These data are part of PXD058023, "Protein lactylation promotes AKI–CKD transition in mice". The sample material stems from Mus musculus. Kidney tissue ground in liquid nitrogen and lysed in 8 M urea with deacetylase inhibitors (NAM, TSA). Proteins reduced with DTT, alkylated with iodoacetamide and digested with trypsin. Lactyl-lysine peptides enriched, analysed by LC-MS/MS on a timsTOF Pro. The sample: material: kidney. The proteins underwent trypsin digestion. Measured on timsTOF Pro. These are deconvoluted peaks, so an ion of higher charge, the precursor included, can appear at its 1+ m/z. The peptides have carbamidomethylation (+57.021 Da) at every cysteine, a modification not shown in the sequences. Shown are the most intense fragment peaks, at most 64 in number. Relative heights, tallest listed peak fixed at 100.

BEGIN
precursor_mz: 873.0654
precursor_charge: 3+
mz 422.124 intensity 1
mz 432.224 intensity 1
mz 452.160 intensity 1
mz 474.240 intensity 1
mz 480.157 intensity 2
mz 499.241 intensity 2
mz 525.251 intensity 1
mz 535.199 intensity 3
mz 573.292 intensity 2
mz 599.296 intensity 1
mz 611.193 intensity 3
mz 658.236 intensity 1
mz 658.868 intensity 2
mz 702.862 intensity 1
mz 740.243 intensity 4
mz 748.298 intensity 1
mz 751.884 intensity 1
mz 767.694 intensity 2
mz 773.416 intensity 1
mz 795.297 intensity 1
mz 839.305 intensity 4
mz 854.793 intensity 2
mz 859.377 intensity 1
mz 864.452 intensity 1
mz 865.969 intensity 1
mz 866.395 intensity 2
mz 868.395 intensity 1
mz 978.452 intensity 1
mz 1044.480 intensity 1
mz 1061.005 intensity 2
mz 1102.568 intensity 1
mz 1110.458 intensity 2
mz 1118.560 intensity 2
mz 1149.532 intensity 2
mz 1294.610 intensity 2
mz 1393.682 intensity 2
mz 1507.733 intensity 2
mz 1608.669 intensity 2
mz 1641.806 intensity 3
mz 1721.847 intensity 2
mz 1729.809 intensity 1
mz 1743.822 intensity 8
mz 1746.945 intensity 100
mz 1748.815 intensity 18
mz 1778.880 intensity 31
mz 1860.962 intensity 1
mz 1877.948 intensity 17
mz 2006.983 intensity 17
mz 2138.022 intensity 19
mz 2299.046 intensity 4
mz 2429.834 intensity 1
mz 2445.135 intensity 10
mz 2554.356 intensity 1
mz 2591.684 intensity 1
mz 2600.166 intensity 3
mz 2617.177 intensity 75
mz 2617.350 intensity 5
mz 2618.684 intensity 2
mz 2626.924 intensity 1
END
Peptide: GDFCMEVGK(hib)NVIHGSDSVESAHR, highly likely
PTMs: hydroxyisobutyrylation on K9; Elemental formula: C108H169N33O39S2; Theoretical neutral mass: 2616.1697 Da; Error: +1.8 ppm; Share of listed intensity explained: 52%; Backbone bonds with an ion: 13 of 22; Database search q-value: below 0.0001; Source protein: Nucleoside diphosphate kinase 3 (Nme3, Q9WV85); Organism: Mus musculus
Peaks accounted for: 452.160 [a4], 480.157 [b4], 599.296 [y5], 611.193 [b5], 740.243 [b6], 839.305 [b7], 859.377 [b15^2], 1044.480 [y10], 1061.005 [y19-NH3^2], 1110.458 [b9], 1149.532 [y20^2], 1294.610 [y12], 1393.682 [y13], 1507.733 [y14], 1721.847 [y15], 1778.880 [y16], 1877.948 [y17], 2006.983 [y18], 2138.022 [y19], 2445.135 [y21], 2617.177 [precursor]